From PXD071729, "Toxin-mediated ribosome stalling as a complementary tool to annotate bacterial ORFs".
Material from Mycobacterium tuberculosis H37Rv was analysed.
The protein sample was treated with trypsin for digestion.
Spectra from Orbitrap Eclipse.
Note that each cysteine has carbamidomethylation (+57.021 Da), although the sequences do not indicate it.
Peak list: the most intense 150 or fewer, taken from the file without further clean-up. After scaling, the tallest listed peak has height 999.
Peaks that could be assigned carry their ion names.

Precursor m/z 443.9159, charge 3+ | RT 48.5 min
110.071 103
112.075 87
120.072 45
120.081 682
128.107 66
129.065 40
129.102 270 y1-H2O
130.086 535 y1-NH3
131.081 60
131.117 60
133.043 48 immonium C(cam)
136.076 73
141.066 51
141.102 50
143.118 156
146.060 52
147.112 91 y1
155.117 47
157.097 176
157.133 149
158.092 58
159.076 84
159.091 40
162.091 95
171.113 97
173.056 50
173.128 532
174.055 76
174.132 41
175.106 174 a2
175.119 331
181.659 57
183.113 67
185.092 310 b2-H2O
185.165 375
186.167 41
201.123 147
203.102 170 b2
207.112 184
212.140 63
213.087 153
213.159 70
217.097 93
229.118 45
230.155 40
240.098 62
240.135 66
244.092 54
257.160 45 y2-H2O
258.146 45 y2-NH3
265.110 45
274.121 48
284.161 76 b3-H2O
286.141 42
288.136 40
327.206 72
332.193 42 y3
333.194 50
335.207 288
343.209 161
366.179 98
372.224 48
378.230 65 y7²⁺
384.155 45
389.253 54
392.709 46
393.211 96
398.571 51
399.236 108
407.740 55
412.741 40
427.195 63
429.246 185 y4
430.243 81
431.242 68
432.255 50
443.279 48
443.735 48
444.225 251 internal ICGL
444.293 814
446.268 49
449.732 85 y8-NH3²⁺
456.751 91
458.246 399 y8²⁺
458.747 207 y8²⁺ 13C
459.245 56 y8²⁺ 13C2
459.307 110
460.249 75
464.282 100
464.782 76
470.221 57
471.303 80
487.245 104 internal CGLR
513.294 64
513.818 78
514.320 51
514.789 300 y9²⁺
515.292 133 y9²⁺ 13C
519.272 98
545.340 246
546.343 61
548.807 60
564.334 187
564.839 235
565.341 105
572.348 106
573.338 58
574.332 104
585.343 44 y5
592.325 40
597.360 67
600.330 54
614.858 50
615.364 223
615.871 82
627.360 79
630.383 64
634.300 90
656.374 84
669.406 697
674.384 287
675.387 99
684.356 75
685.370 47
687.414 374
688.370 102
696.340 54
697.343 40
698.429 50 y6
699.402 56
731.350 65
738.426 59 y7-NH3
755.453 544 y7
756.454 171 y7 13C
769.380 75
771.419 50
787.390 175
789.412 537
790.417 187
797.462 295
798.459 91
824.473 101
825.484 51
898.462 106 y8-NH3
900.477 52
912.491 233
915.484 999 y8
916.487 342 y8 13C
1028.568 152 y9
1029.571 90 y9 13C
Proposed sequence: TTVICGLRPGQK (99%)
Chemical formula: C56H100N18O17S | Mass error: +1.8 ppm | Bonds covered: 9 of 11 | Source protein: Uncharacterized glycosyl hydrolase Rv3401 (Rv3401, P9WN13) | Location: 247-258
Likely co-fragmented peptide: FSALDGAPTKPAR, charge 3, m/z 444.24; its peaks: 175.119 [y1]; 343.209 [y3]; 471.303 [y4]; 572.348 [y5]; 669.406 [y6]; 797.462 [y8]; 912.491 [y9]